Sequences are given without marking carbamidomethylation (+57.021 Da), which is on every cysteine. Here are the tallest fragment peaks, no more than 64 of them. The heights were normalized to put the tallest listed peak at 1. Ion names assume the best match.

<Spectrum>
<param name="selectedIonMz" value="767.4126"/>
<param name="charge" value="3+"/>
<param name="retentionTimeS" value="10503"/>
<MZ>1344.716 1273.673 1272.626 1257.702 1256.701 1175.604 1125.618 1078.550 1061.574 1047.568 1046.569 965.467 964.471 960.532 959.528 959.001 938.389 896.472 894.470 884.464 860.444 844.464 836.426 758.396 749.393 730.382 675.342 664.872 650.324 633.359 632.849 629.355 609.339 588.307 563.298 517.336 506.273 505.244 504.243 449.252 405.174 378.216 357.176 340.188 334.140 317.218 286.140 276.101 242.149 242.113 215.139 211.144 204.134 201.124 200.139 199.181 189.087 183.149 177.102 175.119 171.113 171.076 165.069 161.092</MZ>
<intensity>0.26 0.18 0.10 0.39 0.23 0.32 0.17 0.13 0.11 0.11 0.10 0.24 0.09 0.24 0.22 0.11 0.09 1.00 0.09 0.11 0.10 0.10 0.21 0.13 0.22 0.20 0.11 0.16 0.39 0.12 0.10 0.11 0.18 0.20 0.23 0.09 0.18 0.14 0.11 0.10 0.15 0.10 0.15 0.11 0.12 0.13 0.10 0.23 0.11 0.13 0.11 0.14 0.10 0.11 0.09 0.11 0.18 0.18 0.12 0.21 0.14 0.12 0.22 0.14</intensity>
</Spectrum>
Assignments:
ion	m/z
y1 +R	175.12
y4 +PSF	506.27
y5 +G	563.30
y6 +S	650.32
y7 +V	749.39
y8 +S	836.43
y9 +E	965.47
y10 +I	1078.55
y11 +P	1175.60
y11²⁺	588.31
b2 +QL	242.15
b3 +D	357.18
b10	1125.62
internal SGP	242.11
internal PIE	340.19
First choice: QLDKVELVEAPIESVSGPSFR (prob. 99%)
Modifications: none
Elemental formula: C102H166N26O34
Intensity explained: 28%

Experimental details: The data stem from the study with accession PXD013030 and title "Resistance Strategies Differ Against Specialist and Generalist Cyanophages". Recorded for this sample: organism: Synechococcus; treatment: cyanophage infection. Protein digestion was performed with trypsin. Instrument: Q Exactive (fragmentation by HCD).